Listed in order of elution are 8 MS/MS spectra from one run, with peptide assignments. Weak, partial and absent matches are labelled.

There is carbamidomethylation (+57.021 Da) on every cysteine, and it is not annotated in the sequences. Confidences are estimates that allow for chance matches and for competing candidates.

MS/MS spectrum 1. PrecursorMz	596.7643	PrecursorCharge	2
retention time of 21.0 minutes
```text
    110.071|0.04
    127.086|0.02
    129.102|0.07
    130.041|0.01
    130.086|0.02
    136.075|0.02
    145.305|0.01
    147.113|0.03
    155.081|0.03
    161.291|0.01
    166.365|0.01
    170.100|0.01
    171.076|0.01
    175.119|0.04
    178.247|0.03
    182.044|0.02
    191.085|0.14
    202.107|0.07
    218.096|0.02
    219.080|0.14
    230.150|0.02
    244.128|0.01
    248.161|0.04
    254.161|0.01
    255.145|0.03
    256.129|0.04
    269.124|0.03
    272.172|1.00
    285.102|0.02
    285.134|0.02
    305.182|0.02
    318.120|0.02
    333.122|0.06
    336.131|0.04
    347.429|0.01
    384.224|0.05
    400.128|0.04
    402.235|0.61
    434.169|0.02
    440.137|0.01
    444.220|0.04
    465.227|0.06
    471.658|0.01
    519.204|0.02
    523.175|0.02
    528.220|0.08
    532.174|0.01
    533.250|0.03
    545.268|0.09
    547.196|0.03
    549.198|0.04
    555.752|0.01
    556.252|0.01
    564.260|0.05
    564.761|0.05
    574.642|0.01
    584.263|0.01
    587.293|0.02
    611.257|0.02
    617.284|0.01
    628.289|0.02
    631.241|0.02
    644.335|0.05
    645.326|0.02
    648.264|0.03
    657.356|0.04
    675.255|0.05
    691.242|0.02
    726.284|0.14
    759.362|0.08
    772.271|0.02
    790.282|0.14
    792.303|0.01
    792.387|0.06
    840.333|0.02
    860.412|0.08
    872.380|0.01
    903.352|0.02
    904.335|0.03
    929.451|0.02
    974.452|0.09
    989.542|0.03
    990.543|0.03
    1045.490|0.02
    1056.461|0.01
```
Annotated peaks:
y1 +R 175.119
y2 +P 272.172
y4 +GD 444.220
y5 +T 545.268
y6 +V 644.335
y7 +D 759.362
y8 +T 860.412
y9 +N 974.452
y10 +A 1045.490
b2 +M(ox)A 219.080
b3 +N 333.122
b4 +T 434.169
b5 +D 549.198
b6 +V 648.264
y2-H2O 254.161
y2-NH3 255.145
b2-CH4SO 155.081
b3-CH4SO 269.124
b5-NH3 532.174
b6-CH4SO 584.263
b6-NH3 631.241
b9-H2O 903.352
b9-NH3 904.335
a2 191.085
Leading candidate: M(ox)ANTDVTGDPR (0.99)
Precursor error: -4.2 ppm | Bonds covered: 9 of 10

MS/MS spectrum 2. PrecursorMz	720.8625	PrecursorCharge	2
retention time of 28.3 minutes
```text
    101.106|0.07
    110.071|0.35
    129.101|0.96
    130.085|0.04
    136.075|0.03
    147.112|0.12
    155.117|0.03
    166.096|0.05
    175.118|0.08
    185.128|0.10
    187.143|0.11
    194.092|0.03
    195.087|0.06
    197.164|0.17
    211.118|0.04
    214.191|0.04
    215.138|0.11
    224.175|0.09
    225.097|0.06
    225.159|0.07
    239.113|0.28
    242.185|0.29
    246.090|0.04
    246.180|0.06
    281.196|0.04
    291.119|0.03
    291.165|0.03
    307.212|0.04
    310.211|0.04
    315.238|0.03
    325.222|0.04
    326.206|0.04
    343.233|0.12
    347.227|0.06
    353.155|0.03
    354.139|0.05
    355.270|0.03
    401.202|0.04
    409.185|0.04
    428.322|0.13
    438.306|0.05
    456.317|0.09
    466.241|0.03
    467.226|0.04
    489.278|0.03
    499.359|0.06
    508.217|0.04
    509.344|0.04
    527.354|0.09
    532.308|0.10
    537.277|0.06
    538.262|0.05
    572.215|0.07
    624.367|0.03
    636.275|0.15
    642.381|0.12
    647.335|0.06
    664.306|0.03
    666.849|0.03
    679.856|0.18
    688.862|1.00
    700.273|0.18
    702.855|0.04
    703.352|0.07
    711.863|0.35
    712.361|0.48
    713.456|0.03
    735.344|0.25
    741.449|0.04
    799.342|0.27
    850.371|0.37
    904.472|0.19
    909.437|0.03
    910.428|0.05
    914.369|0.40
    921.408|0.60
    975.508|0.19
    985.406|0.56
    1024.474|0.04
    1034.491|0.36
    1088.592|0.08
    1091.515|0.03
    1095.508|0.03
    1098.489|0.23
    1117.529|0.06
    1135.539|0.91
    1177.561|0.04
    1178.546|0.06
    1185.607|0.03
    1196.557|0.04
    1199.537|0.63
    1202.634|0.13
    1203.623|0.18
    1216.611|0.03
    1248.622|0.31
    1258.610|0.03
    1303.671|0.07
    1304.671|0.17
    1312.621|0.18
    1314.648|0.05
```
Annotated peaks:
y1 +R 175.118
y3 +SM(ox) 409.185
y4 +M(diox) 572.215
y5 +Q 700.273
y6 +V 799.342
y7 +D 914.369
y8 +A 985.406
y9 +L 1098.489
y10 +T 1199.537
y11 +L 1312.621
b2 +KL 242.185
b3 +T 343.233
b4 +L 456.317
b5 +A 527.354
b6 +D 642.381
b7 +V 741.449
y4-CH4SO 508.217
y5-CH4SO 636.275
y6-CH4SO 735.344
y7-CH4SO 850.371
y8-CH4SO 921.408
y9-CH4SO 1034.491
y10-CH4SO 1135.539
y11-CH4SO 1248.622
b2-H2O 224.175
b2-NH3 225.159
b3-H2O 325.222
b3-NH3 326.206
b4-H2O 438.306
b5-H2O 509.344
b6-H2O 624.367
a1 101.106
a2 214.191
a3 315.238
a4 428.322
a5 499.359
a7 713.456
precursor-CH4SO++ 688.862
precursor-H2O++ 711.863
int(TLAD) 401.202
precursor-H2O++ isotope 712.361
Leading candidate: KLTLADVQM(diox)SM(ox)R (0.90)
Precursor error: -0.5 ppm | Bonds covered: 10 of 11

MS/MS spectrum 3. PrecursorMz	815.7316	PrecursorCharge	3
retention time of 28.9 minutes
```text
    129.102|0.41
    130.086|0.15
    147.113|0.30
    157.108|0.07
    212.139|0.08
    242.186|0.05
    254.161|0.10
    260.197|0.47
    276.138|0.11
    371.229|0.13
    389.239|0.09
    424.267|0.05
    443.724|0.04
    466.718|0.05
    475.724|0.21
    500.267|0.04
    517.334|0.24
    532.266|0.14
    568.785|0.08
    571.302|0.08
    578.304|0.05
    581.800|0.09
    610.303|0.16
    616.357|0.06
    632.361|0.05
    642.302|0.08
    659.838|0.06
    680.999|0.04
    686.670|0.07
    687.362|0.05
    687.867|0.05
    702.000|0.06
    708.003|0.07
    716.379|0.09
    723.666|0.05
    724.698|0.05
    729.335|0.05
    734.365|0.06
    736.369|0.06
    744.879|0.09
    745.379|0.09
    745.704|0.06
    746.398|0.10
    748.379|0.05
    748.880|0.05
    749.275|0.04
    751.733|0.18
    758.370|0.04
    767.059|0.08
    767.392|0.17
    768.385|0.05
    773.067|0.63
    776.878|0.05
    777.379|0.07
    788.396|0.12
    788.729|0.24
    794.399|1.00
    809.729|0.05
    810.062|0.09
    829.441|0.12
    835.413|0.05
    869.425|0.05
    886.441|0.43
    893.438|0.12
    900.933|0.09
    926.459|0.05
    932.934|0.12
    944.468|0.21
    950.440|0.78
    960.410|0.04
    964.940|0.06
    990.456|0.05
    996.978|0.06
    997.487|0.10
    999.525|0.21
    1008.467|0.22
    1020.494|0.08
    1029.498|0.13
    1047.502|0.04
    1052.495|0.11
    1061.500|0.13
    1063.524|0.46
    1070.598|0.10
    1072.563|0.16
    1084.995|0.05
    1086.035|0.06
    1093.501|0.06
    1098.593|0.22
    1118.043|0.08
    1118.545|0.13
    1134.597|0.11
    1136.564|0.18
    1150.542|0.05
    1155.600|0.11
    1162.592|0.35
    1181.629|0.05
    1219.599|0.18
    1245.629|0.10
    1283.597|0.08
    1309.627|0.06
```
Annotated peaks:
y1 +K 147.113
y2 +I 260.197
y3 +E 389.239
y4 +K 517.334
y5 +D 632.361
y6 +N 746.398
y10 1283.597
y10++ 642.302
y12++ +LV 748.379
b2 +RP 254.161
b4 +GL 424.267
b5 +M(ox) 571.302
b6 +Y 734.365
b7 +T 835.413
b8 +D 950.440
b8++ 475.724
b9 +L 1063.524
b9++ 532.266
b10 +V 1162.592
b10++ 581.800
b16++ 964.940
b18++ +KE 1093.501
y1-H2O 129.102
y1-NH3 130.086
y2-H2O 242.186
y3-H2O 371.229
b8-CH4SO 886.441
b8-H2O++ 466.718
b9-CH4SO 999.525
b10-CH4SO 1098.593
b18-NH3++ 1084.995
a10 1134.597
precursor-CH4SO+++ 794.399
precursor-H2O+++ 809.729
precursor-NH3+++ 810.062
y12++ isotope 748.880
Leading candidate: RPGLM(ox)YTDLVMKDM(diox)NDKEIK (0.55); RPGLM(ox)YTDLVM(diox)KDMNDKEIK (0.35)
These differ only in where the modification sits.

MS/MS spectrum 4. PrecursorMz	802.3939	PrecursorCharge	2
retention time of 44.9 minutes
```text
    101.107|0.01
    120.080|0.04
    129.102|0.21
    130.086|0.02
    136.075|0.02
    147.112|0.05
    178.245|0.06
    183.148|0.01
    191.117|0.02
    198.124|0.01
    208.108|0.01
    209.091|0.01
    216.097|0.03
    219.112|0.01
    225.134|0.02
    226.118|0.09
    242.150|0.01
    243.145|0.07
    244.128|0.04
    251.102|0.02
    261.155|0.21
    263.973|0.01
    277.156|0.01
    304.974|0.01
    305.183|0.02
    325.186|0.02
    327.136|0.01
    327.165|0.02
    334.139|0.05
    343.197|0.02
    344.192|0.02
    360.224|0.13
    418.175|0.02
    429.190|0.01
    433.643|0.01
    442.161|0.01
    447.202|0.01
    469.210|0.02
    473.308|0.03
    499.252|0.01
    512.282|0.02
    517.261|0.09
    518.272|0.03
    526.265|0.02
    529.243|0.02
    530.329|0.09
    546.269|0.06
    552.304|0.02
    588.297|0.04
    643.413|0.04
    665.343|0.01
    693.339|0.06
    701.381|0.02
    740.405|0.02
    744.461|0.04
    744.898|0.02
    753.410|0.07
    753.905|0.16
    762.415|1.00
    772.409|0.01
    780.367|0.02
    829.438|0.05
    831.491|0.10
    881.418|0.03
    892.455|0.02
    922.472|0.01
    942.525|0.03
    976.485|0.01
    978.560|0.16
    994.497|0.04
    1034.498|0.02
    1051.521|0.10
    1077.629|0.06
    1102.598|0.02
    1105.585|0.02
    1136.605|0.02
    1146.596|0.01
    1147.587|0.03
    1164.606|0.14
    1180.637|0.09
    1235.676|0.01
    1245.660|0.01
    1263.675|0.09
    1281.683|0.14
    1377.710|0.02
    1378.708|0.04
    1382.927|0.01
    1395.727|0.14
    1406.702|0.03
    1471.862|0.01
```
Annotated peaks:
y1 +K 147.112
y3 +GT 305.183
y5 +PD 517.261
y6 +A 588.297
y7 +I 701.381
y8 +A 772.409
y9 +G 829.438
y10 +I 942.525
y11 +Y 1105.585
b2 +FA 219.112
b3 +D 334.139
y1-H2O 129.102
y1-NH3 130.086
y5-H2O 499.252
a2 191.117
imm(K) 101.107
imm(F) 120.080
imm(Y) 136.075
Leading candidate: FADYYIGAIAPDGTK with an M+2 precursor (0.90)
Bonds covered: 11 of 14

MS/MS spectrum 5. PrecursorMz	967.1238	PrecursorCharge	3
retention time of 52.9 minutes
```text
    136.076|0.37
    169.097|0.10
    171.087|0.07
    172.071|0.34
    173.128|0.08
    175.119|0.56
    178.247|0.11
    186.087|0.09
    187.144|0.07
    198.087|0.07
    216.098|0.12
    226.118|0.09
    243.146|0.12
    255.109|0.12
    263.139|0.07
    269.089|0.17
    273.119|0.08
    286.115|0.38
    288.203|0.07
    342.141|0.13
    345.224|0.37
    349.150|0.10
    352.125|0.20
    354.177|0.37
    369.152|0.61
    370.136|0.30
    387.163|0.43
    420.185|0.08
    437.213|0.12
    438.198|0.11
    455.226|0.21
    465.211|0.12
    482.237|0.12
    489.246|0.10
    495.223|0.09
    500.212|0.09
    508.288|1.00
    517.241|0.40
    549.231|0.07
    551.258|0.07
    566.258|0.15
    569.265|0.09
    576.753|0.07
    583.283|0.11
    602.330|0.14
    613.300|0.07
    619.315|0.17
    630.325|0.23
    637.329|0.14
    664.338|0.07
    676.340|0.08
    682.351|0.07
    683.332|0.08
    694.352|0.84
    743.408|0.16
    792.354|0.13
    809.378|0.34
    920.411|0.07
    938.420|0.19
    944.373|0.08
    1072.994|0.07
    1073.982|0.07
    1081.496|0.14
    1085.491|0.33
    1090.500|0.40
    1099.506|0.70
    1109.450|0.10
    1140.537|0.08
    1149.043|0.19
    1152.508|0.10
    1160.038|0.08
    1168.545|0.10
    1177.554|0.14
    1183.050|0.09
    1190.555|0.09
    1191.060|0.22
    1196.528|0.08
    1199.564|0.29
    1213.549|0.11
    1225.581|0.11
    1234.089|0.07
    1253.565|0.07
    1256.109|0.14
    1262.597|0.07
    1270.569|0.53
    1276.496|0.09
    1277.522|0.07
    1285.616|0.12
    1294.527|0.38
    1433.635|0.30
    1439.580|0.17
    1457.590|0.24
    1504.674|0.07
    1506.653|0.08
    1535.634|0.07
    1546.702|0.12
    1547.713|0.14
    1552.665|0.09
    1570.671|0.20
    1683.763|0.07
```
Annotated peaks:
y1 +R 175.119
y2 +I 288.203
y3 +G 345.224
y4 +Y 508.288
y5 +E 637.329
y6 +G 694.352
y7 +D 809.378
y14 1683.763
b2 +NG 172.071
b3 +N 286.115
b4 +T 387.163
y5-H2O 619.315
y6-H2O 676.340
y7-NH3 792.354
y11-NH3 1277.522
y12-H2O 1439.580
y13-H2O 1552.665
b3-NH3 269.089
b4-H2O 369.152
b4-NH3 370.136
b5-H2O 482.237
b6-H2O 583.283
b7-H2O 682.351
b7-NH3 683.332
b12-NH3 1199.564
int(PA) 169.097
int(GQ) 186.087
int(NT-H2O) 198.087
int(NT) 216.098
int(PAG) 226.118
int(GNT-H2O) 255.109
int(GNT) 273.119
int(GQY) 349.150
int(PAGQ) 354.177
int(AGQY) 420.185
int(PAGQY) 517.241
int(PAGQYI) 630.325
imm(Y) 136.076
Leading candidate: NGNTITVPAGQYILYGKFDDGEYGIR plus a potassium ion in place of a proton (+37.956 Da), site not determined (0.90)

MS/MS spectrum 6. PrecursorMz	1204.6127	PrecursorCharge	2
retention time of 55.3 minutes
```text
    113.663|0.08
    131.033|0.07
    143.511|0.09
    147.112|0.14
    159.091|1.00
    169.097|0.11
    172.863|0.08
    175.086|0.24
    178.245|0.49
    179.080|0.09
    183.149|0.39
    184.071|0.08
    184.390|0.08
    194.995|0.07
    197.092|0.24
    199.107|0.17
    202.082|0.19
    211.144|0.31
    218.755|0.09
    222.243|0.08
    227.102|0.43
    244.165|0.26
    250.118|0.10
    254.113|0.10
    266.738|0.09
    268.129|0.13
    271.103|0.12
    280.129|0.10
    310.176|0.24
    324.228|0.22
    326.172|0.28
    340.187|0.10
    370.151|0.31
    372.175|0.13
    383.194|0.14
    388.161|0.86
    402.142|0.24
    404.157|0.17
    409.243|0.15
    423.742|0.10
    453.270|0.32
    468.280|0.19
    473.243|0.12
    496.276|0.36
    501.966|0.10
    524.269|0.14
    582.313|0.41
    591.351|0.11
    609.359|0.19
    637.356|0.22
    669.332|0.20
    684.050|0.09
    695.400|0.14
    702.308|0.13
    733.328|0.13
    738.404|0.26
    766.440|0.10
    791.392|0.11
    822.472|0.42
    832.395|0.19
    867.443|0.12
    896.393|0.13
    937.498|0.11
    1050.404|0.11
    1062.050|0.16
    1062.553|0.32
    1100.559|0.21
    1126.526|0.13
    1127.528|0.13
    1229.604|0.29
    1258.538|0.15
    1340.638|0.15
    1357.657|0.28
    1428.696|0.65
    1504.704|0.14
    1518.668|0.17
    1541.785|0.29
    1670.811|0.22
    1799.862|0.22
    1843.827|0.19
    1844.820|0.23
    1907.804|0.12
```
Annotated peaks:
y1 +K 147.112
y2 +Y 310.176
y3 +V 409.243
y4 +D 524.269
y5 +I 637.356
y7 +GK 822.472
y8 +D 937.498
y9 +Y 1100.559
y10 +E 1229.604
y11 +Q 1357.657
y12 +A 1428.696
y13 +I 1541.785
y14 +E 1670.811
y15 +E 1799.862
y18++ +PIL 1062.050
b4 383.194
b5 +I 496.276
b6 +L 609.359
b7 +E 738.404
b8 +E 867.443
y11-NH3 1340.638
b2-H2O 197.092
b3-H2O 268.129
b6-H2O 591.351
a5 468.280
int(PIL) 324.228
int(LEE) 372.175
int(PILE) 453.270
int(PILEE) 582.313
int(PILEEI) 695.400
y18++ isotope 1062.553
Leading candidate: (ac)-ATAPILEEIAQEYDGKIDVYK (0.85)
Precursor error: -2.1 ppm | Bonds covered: 17 of 20

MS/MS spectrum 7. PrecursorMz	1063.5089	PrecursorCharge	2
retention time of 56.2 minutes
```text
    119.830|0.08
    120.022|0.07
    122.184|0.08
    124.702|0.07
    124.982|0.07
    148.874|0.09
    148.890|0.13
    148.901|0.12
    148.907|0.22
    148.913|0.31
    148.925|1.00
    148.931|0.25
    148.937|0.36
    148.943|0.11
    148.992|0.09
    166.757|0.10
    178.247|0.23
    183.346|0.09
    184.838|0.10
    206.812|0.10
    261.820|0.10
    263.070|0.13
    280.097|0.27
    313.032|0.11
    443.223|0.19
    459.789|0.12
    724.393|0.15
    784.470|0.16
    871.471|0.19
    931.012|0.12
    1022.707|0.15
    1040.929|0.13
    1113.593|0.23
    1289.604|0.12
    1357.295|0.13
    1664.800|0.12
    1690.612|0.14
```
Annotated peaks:
y2 +NM(ox) 280.097
b5 443.223
b8 +PIA 724.393
b9 +F 871.471
b11 +IE 1113.593
y2-NH3 263.070
Leading candidate: KGDAAPIAFIELVDYNENM(ox) (0.90)
Precursor error: -0.2 ppm | Bonds covered: 5 of 18

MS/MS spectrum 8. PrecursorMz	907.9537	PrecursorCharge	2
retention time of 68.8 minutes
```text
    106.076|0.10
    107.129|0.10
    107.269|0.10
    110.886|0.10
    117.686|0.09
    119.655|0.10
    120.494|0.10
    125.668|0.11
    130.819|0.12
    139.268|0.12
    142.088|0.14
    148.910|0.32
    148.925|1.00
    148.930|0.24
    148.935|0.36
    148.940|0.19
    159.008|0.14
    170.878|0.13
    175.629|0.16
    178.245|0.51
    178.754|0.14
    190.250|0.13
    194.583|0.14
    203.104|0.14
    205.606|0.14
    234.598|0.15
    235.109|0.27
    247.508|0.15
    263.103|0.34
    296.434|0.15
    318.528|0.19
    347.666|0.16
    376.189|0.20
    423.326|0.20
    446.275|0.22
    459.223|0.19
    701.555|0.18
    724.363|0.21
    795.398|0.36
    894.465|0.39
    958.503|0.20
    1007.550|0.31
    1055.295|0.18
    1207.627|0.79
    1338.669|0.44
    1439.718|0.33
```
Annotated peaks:
y4 446.275
y6 +YD 724.363
y7 +A 795.398
y8 +V 894.465
y9 +L 1007.550
y11 +GE(me) 1207.627
y12 +M 1338.669
y13 +T 1439.718
b2 +DF 263.103
b3 +I 376.189
b4-H2O 459.223
a2 235.109
Leading candidate: DFITMGE(me)LVAYDAISR (0.90)
Precursor error: +0.4 ppm | Bonds covered: 9 of 15

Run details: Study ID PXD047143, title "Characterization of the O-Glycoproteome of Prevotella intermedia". The sample originates from Prevotella intermedia ATCC 25611 = DSM 20706. Conditions of this sample: strain: ATCC 25611. The proteins were cleaved with trypsin. MS used: Orbitrap Fusion Lumos.